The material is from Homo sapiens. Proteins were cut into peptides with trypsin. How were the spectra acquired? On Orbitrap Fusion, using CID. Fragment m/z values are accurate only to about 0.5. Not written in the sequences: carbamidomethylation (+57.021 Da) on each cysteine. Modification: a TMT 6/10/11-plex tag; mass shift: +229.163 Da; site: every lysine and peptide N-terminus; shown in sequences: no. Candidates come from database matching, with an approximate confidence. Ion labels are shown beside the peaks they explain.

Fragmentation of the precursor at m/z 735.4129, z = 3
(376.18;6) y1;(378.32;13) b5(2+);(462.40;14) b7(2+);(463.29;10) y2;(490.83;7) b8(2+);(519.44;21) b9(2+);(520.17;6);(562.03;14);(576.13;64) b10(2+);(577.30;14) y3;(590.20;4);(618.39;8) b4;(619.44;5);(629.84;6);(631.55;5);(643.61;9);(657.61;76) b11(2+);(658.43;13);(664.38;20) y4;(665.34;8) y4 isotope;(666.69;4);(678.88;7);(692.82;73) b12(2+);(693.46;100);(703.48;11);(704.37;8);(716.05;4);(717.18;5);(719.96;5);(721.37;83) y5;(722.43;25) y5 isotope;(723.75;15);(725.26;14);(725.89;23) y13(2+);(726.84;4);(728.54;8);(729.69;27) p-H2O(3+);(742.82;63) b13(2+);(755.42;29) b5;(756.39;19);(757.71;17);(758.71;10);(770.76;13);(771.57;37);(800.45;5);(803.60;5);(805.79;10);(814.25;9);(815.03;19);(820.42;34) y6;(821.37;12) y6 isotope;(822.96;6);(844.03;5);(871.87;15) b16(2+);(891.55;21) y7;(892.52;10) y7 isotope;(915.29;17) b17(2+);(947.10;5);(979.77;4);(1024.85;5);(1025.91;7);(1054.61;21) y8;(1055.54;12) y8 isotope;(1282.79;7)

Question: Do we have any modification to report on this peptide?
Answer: No modification to report.

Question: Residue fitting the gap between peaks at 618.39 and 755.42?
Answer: Here the gap is 137.03, a match for histidine (H) with its residue mass of 137.06.

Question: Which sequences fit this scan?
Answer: AVAFHPAGGLYAVGSNSK
ID confidence: 99%

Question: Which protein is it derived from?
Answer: WD repeat-containing protein 47 (WDR47, O94967), residues 611 to 628.

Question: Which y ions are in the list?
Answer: y1, y2, y3, y4, y5, y6, y7, y8 and y13.

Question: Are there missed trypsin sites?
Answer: Missed sites: 0.

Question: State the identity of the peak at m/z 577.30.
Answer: The peak at m/z 577.30 is the ion y3, which here means the last 3 residues (NSK), charge 1+.